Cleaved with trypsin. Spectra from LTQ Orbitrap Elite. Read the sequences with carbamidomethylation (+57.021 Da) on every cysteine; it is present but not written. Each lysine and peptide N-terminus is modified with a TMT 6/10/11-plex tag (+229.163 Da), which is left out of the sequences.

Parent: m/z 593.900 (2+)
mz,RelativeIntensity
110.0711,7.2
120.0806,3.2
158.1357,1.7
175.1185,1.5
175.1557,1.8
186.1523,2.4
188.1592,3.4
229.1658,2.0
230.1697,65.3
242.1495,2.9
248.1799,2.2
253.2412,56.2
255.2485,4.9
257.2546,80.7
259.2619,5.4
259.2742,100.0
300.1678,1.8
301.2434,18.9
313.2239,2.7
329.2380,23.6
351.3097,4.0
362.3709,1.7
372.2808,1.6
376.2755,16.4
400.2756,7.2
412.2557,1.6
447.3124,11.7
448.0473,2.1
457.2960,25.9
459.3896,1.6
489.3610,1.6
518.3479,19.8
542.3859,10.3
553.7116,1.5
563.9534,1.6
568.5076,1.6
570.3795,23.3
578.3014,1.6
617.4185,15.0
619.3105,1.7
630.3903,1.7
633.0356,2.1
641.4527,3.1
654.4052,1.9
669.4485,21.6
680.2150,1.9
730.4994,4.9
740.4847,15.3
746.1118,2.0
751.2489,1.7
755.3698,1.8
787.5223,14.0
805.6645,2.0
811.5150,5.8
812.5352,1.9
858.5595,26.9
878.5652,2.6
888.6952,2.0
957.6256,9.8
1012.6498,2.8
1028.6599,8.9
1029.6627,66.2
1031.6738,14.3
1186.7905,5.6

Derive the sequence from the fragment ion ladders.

The neutral mass is 1185.785 Da for the 2+ precursor at m/z 593.900.

For the y series, read from the C-terminus and start from water plus a proton (19.018):
y1 376.2755: +357.2577 = K(+229.16)
y2 447.3124: +71.0369 = A
y3 518.3479: +71.0355 = A
y4 617.4185: +99.0706 = V
y5 730.4994: +113.0809 = L/I
y6 787.5223: +57.0229 = G
y7 858.5595: +71.0372 = A
The whole peptide (MH+) lies 328.23 above the last y ion, matching V with the terminal +229.16

b ladder, starting at 1.007 for a proton, read from the N-terminus:
b1 329.2380: +328.2307 = V with the terminal +229.16
b2 400.2756: +71.0376 = A
b3 457.2960: +57.0204 = G
b4 570.3795: +113.0835 = L/I
b5 669.4485: +99.0690 = V
b6 740.4847: +71.0362 = A
b7 811.5150: +71.0303 = A
Gap from the last b ion to MH+ - H2O: 357.27 = K(+229.16)

The match is VAGIVAAK (calculated mass 1185.785 Da). Note that the steps do not separate L from I.

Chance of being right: 99%
Fragment matches: intact tag = 230.1697 | int AGI = 242.1495 | a1 = 301.2434 | b1 = 329.2380 | a2 = 372.2808 | y1 = 376.2755 | b2 = 400.2756 | y2 = 447.3124 | b3 = 457.2960 | y3 = 518.3479 | a4 = 542.3859 | b4 = 570.3795 | y4 = 617.4185 | a5 = 641.4527 | b5 = 669.4485 | y5 = 730.4994 | b6 = 740.4847 | y6 = 787.5223 | b7 = 811.5150 | y7 = 858.5595 | p = 1186.7905